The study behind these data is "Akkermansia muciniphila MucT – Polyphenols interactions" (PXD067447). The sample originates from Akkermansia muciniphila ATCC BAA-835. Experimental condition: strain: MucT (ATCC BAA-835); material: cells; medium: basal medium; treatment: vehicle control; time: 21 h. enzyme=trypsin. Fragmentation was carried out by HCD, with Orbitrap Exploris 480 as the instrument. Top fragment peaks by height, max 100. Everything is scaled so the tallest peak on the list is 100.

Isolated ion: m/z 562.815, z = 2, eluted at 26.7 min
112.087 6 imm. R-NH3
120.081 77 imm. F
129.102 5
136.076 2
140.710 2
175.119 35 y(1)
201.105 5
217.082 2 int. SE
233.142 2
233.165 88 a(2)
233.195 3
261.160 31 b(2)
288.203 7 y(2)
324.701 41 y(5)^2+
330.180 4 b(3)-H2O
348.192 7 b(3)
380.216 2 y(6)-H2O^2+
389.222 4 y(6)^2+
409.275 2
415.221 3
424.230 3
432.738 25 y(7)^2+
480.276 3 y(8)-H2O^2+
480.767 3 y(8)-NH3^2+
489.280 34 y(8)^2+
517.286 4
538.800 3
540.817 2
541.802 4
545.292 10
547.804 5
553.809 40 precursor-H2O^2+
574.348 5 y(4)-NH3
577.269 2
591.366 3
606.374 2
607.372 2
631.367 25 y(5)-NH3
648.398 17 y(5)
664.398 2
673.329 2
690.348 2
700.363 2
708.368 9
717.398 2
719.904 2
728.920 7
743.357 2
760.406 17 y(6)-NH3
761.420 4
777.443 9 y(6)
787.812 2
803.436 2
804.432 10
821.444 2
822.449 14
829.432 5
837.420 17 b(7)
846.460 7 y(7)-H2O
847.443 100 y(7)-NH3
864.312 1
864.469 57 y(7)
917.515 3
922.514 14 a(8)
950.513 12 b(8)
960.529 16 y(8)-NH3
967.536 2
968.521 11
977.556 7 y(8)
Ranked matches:
  FLSEGFRLR - very strong
Mods: none
Monoisotopic mass: 1123.6138 Da
Intensity explained: 83%
Source protein: nucleoside-diphosphate kinase (Amuc_1580, B2ULL3)
Position in protein: 30-38
Observed mass: 1123.615 Da
Order taken from the database: G5-R7